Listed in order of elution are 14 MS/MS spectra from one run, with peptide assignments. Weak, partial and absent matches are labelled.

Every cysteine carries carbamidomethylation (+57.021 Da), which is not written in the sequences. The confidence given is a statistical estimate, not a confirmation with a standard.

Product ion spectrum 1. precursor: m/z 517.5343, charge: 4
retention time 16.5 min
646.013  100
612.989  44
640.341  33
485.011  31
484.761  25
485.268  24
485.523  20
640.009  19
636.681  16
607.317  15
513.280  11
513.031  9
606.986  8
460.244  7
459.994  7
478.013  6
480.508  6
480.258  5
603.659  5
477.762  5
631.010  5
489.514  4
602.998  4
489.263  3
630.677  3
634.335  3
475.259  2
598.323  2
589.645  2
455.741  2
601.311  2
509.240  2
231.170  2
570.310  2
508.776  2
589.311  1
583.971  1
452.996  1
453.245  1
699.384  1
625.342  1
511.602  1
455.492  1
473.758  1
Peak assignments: y2 +VL at 231.170, y14^2 at 699.384, b12^3 at 475.259, b16^3 at 589.311, b17^3 +A at 612.989, b18^3 +V at 646.013, precursor-H2O^4 at 513.031, precursor-NH3^4 at 513.280, b16^3+i at 589.645
Sequence: EVRERAARQGRNPSTGAVL (90%)
Elemental formula: C84H147N33O28
Error: -0.6 ppm

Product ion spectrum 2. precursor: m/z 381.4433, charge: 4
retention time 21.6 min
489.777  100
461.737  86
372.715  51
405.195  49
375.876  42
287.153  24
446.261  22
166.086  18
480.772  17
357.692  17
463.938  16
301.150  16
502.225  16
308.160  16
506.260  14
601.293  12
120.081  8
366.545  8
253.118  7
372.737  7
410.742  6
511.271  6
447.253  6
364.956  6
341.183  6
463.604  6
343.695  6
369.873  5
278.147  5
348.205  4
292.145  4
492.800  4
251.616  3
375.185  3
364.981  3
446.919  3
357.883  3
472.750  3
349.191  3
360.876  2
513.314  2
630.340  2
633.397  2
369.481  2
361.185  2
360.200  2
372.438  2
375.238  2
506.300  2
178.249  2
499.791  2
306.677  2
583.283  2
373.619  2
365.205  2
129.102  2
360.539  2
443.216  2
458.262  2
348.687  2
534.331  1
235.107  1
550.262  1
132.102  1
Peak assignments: y1 +F at 166.086, y6^2 at 405.195, y7^2 +L at 461.737, y7^3 at 308.160, y8^2 +V at 511.271, y8^3 at 341.183, b4 at 502.225, b4^2 at 251.616, b5 +V at 601.293, b5^2 at 301.150, b6^2 +L at 357.692, b5-H2O at 583.283, b5-H2O^2 at 292.145, b6-H2O^2 at 348.687, imm F at 120.081
Sequence: SREEVLGRNCRF (90%)
Elemental formula: C62H103N23O20S
Error: -1.9 ppm

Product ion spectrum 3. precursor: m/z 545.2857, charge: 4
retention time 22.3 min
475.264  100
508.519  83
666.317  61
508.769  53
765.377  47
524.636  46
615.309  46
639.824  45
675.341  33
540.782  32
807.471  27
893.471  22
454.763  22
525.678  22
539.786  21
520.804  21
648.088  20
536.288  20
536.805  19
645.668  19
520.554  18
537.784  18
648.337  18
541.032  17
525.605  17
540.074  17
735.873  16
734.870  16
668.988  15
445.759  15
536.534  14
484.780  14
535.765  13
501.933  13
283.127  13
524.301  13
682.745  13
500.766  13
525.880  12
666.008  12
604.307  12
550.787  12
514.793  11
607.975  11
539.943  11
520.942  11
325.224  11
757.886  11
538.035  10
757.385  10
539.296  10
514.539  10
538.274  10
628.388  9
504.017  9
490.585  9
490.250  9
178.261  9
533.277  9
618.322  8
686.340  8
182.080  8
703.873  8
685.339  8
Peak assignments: y8^2 at 475.264, y9^2 +E at 539.786, y10^2 +E at 604.307, y11^2 +A at 639.824, y12^2 +K at 703.873, y13^3 +P at 501.933, y14^3 +G at 520.942, y17^3 +SSS at 607.975, y18^3 +L at 645.668, b6 at 618.322, b7 +G at 675.341, b11^2 at 550.787, b12^2 +E at 615.309, precursor-H2O^4 at 540.782, precursor-NH3^4 at 541.032
Sequence: SRLSSSGPKAEELPRSRSSF (90%)
Elemental formula: C91H152N30O32
Error: -2.4 ppm

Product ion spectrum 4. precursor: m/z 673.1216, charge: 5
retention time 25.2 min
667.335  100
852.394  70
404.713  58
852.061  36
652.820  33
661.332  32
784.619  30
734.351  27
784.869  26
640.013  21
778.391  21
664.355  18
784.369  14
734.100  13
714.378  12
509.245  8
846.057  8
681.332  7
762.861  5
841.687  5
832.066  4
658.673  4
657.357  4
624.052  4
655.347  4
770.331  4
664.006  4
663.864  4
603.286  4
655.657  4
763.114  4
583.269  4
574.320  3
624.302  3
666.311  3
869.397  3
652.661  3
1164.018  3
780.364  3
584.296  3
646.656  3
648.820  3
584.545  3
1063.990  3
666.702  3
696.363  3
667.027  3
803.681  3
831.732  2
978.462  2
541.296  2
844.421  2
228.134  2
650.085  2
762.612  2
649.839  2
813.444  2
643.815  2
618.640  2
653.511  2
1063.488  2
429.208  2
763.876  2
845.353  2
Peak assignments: y5 at 583.269, y7^2 +PK at 404.713, y21^3 at 778.391, y22^3 +C at 831.732, y26^3 at 978.462, b2 +VQ at 228.134, b4 +SN at 429.208, b7 +PDE at 770.331, b8 +V at 869.397, b23^3 at 852.061, y22^3+i at 832.066, b23^3+i at 852.394
Sequence: VQSNPDEVCPAGWKPGDKTM(ox)KPDPKGSKEY (90%)
Elemental formula: C145H225N39O49S2
Error: -1.1 ppm

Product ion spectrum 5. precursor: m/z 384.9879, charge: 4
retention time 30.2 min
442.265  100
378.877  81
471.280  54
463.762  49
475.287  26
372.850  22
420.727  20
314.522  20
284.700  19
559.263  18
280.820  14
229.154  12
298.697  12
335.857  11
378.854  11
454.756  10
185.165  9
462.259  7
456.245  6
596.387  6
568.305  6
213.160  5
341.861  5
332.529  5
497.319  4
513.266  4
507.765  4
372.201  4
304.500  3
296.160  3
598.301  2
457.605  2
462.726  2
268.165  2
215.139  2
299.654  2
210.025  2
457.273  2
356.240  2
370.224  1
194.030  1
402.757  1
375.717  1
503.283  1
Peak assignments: y8^2 at 471.280, y8^3 at 314.522, y12^3 at 442.265, y13^3 +V at 475.287, b2 +LV at 213.160, b5 +ARG at 497.319, b6 +V at 596.387, b6^2 at 298.697, a2 at 185.165, int. IT at 215.139, int. VPA at 268.165
Sequence: LVARGVPADRITRL (90%)
Elemental formula: C67H121N23O18
Error: -2.3 ppm

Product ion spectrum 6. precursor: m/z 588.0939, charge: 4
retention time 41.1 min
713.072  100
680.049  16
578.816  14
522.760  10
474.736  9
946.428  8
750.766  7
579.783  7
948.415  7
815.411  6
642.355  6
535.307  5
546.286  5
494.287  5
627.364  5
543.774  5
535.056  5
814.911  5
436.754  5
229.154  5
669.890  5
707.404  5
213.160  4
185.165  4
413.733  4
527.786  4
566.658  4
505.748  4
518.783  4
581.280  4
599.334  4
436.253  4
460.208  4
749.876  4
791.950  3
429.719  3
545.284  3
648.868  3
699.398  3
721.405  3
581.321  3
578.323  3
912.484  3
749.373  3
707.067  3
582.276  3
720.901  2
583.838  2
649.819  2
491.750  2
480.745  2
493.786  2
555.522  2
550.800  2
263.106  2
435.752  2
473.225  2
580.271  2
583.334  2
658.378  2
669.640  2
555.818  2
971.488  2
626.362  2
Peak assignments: y10^2 at 555.818, y11^2 +S at 599.334, y13^2 +TV at 699.398, y18^3 at 642.355, y19^3 +I at 680.049, y20^3 +V at 713.072, y20^4 at 535.056, y21^3 +I at 750.766, b2 +VI at 213.160, b7-H2O at 707.404, a2 at 185.165, precursor-NH3^4 at 583.838, y20^4+i at 535.307
Sequence: VIVINADKVTVSGKKPAAKTYF (90%)
Elemental formula: C109H181N27O30
Error: -0.1 ppm

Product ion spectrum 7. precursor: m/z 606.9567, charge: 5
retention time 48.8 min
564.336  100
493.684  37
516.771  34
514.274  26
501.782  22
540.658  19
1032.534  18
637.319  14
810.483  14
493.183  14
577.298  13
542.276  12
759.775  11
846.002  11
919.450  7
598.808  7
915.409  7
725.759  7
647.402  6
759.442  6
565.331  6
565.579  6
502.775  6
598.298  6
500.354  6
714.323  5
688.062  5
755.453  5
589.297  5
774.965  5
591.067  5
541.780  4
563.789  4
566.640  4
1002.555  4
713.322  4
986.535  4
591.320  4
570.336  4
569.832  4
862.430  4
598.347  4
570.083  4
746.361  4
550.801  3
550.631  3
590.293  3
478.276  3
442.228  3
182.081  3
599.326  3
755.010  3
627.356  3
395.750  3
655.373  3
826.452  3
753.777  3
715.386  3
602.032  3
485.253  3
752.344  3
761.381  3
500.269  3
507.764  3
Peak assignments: y4 at 478.276, y7^2 +ALK at 395.750, y19^3 at 688.062, y20^3 +L at 725.759, y21^3 +T at 759.442, b5 at 570.336, b6 +G at 627.356, b7 +K at 755.453, y21^3+i at 759.775
Sequence: TVRNVGKTLVTRTQGTKIASEALKGRVF (90%)
Elemental formula: C132H232N42O39
Error: +0.3 ppm

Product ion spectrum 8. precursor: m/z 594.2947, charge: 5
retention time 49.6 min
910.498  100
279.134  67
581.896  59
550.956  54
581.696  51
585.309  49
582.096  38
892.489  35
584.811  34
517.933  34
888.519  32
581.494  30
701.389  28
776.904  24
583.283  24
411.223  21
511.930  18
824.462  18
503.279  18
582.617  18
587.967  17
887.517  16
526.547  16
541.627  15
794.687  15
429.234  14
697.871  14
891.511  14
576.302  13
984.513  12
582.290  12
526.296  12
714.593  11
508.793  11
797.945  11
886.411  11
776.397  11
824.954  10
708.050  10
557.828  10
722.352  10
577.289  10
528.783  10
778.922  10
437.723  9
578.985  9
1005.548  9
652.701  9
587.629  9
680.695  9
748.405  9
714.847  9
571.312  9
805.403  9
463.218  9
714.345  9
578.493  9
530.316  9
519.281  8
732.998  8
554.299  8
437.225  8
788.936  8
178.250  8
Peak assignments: y10^2 at 557.828, b21^3 at 794.687, precursor-CH4SO^5 at 581.494, precursor-CH4SO^5+i at 581.696, precursor-CH4SO^5+2i at 581.896, precursor-CH4SO^5+3i at 582.096
Sequence: VARKPPGFAFM(ox)EM(ox)EDDRDAADAVRKL (45%)

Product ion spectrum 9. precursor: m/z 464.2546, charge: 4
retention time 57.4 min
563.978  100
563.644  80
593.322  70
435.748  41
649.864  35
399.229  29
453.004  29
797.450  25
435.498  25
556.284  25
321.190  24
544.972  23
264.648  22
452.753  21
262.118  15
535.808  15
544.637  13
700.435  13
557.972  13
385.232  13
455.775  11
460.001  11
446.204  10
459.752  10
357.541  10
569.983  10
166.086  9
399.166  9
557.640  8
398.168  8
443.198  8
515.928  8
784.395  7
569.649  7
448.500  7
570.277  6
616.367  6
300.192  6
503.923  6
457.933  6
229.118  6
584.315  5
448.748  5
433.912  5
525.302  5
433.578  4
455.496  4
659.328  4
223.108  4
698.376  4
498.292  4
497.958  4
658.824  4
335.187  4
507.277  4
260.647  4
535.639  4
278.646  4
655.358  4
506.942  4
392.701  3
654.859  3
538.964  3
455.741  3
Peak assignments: y1 +F at 166.086, y2 +G at 223.108, y9^2 at 535.808, y9^3 at 357.541, y10^2 +D at 593.322, y11^2 +L at 649.864, y11^3 at 433.578, y15^4 at 435.498, b4 at 443.198, b5 +I at 556.284, b5^2 at 278.646, b6^2 +L at 335.187, b7 +D at 784.395, b7^2 at 392.701, b13^3 at 506.942, b14^3 +I at 544.637, b15^3 +G at 563.644, y10-H2O^2 at 584.315, precursor-H2O^4 at 459.752, precursor-NH3^4 at 460.001, y11^3+i at 433.912, y15^4+i at 435.748, b13^3+i at 507.277, b14^3+i at 544.972, b15^3+i at 563.978
Sequence: DGRNILDHAKLREIGF (90%)
Elemental formula: C81H132N26O24
Error: -0.8 ppm

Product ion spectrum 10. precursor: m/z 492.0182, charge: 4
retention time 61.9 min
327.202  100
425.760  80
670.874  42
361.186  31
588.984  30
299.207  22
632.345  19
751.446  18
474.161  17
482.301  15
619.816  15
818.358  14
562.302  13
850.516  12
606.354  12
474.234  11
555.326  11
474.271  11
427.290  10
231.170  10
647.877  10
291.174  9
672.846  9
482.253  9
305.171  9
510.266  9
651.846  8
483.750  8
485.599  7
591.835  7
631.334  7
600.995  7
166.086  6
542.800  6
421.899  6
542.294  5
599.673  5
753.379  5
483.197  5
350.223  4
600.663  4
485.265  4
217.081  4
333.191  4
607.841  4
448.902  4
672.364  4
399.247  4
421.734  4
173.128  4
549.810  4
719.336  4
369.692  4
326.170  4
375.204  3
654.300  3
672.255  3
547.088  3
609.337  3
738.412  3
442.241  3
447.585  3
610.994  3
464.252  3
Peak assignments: y1 +F at 166.086, y10^2 at 562.302, y10^3 at 375.204, y11^2 +D at 619.816, y16^3 at 588.984, b8^2 at 421.734, b17^3 at 600.663, y14-H2O^2 at 753.379, a2 at 173.128, b17^3+i at 600.995
Sequence: SLLKDAVDPARSGRGIYF (90%)
Elemental formula: C88H141N25O26
Error: -2.2 ppm

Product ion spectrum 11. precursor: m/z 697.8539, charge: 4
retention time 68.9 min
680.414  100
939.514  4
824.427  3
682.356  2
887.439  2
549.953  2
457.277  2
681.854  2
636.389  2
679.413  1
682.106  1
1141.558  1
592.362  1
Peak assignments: y14^2 at 824.427, y14^3 at 549.953, y22^3 at 887.439, b9 at 1141.558, precursor-CH4SO^4 at 681.854, precursor-CH4SO^4+i at 682.106, precursor-CH4SO^4+2i at 682.356
Sequence: KYFEVIM(ox)VDPAHNAIRNDARINW (60%)

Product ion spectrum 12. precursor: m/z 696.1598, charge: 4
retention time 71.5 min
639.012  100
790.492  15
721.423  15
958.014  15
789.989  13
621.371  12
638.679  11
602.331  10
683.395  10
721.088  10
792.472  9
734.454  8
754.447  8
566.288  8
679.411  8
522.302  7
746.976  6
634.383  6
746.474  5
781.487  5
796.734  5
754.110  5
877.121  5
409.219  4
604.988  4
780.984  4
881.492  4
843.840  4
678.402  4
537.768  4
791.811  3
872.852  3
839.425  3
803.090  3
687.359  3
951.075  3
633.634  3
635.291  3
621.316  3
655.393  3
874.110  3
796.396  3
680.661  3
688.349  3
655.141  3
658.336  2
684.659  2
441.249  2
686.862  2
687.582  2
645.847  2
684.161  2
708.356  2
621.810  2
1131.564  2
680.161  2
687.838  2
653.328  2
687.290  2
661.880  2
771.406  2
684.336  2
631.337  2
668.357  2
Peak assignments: y3 +RSF at 409.219, y4 +I at 522.302, y5 +V at 621.371, y6 +I at 734.454, y7 +M(ox) at 881.492, y7^2 at 441.249, y10^2 +PPQ at 602.331, y11^2 +S at 645.847, b13^2 at 746.474, b14^2 +S at 789.989, b17^2 +PPQ at 951.075, b17^3 at 634.383, b18^3 +M(ox) at 683.395, b19^3 +I at 721.088, b20^3 +V at 754.110, b21^3 +I at 791.811, b22^3 +R at 843.840, b23^3 +S at 872.852, y12-NH3^2 at 686.862, b14-H2O^2 at 780.984, precursor-CH4SO^4 at 680.161, y12-NH3^2+i at 687.359, b19^3+i at 721.423, b13^2+i at 746.976, b20^3+i at 754.447, b14-H2O^2+i at 781.487, b14^2+i at 790.492
Sequence: LVKKIPVPVRDFVSPPQM(ox)IVIRSF (90%)
Elemental formula: C131H217N33O31S
Error: -1.4 ppm

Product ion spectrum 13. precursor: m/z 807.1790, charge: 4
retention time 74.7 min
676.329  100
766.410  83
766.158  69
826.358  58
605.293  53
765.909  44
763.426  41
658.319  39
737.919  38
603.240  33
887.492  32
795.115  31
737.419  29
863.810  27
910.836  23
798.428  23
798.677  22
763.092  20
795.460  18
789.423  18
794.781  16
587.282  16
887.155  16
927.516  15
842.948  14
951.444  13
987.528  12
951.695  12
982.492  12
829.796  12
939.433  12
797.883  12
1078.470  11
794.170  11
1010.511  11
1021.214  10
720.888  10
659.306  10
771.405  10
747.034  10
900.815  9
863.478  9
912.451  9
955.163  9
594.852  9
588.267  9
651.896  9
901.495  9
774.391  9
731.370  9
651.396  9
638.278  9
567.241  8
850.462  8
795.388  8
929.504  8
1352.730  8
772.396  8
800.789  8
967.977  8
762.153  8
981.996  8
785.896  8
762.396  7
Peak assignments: y5 at 567.241, y6 +A at 638.278, y8 +ST at 826.358, b10^2 at 594.852, b11^2 +L at 651.396, b13^2 +GD at 737.419, b15^2 +PE at 850.462, b17^2 +TG at 929.504, b21^3 at 763.092, b22^3 +I at 800.789, b23^3 +S at 829.796, b24^3 +T at 863.478, b25^3 +A at 887.155, b26^3 +A at 910.836, b7-H2O at 887.492, b11^2+i at 651.896, b13^2+i at 737.919, b21^3+i at 763.426, b24^3+i at 863.810
Sequence: (ac)-AHQRTIRIAVLGDPETGKTSLISTAANDTF (90%)
Elemental formula: C139H229N41O47
Error: +2.5 ppm

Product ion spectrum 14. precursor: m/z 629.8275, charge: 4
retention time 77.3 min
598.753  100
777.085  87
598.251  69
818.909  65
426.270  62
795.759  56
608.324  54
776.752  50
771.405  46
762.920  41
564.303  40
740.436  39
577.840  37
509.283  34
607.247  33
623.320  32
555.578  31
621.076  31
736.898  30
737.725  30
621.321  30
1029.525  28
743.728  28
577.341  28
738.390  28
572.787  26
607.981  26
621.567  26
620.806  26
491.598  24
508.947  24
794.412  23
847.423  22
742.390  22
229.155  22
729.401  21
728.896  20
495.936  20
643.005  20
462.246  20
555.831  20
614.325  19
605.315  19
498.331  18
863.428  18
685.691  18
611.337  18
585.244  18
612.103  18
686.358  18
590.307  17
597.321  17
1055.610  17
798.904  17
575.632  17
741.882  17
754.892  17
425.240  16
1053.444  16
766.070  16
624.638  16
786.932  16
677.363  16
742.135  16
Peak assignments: y3 +RTW at 462.246, y4 +Q at 590.307, b12^2 at 677.363, b16^3 at 605.315, b17^3 +I at 643.005, b18^3 +Q at 685.691, b19^3 +R at 737.725, b20^3 +T at 771.405, y5-NH3 at 686.358, b14-NH3^2 at 798.904
Sequence: QKKLNDVADVNQIM(ox)AEIQRTW (90%)
Elemental formula: C108H178N32O35S
Error: -1.8 ppm

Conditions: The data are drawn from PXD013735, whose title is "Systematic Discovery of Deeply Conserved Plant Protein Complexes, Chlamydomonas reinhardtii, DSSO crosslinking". This one is from Chlamydomonas reinhardtii. Sample details: run type: fraction series; strain: UTEX 90; material: whole-cell native extract; treatment: DSSO crosslinking (0.5 mM, 1 hour); extract: size exclusion chromatography fraction of native extract; fraction: SEC fraction 6. Proteins were proteolysed with chymotrypsin. Instrument and fragmentation method: Orbitrap Fusion Lumos, CID.